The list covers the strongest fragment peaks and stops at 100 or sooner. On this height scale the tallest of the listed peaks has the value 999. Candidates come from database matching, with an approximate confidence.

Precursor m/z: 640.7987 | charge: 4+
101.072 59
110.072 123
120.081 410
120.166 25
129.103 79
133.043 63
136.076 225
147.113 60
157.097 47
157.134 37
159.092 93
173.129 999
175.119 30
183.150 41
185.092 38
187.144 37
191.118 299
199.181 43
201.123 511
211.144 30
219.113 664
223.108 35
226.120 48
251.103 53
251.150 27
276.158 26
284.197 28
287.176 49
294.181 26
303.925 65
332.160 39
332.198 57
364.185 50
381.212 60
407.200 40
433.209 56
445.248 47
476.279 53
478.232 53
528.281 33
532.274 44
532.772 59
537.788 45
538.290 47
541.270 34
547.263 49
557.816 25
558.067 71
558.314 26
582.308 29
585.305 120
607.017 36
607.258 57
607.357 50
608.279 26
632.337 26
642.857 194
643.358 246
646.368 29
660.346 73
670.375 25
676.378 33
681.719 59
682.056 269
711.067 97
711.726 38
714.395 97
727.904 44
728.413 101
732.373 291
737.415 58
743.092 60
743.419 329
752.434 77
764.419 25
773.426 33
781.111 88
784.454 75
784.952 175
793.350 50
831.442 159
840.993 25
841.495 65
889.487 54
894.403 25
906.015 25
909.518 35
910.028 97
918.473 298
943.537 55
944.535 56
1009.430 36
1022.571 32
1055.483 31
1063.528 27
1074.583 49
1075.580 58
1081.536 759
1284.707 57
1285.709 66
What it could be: {"DEHGKLLAEAVDLC[Carbamidomethyl]DTWEAMEK": "good, 90%"}
PTMs: carbamidomethylation on C14
Calculated mass: 2559.1621 Da
Precursor error: +1.4 ppm
Matched intensity: 8%
Backbone bonds with an ion: 9 of 21
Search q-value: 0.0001
Protein match: 3-alpha-hydroxysteroid dehydrogenase type 1 (Akr1c14, Q91WT7)
Organism: Mus musculus
Neutral mass: 2559.166 Da
Residues the ladder does not order: D1-A10, D12-C14, W17-E18
Assigned peaks:
- y1, 147.113
- y2, 276.158
- y3, 407.200
- y4, 478.232
- y6, 793.350
- y7, 894.403
- y8, 1009.430
- b10^2, 532.772
- b11^2, 582.308
- y1-18, 129.103
- b6-17^2, 332.160
- H immonium, 110.072
- C(cam) immonium, 133.043
- W immonium, 159.092
Likely also present: TVYSVFGFSFK [z=2] - b2 201.123, y2 294.181, b3 364.185, y3 381.212, y4 528.281, y5 585.305, y6 732.373, y7 831.442, y8 918.473, y9 1081.536

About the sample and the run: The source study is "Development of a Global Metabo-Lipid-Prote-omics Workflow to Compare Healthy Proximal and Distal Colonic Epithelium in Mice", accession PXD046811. The sample comes from Mus musculus. The sample: genotype: wild type; health: healthy. The enzyme used for digestion was trypsin. Mass spectrometer: Q Exactive HF-X. Fragmentation method: HCD.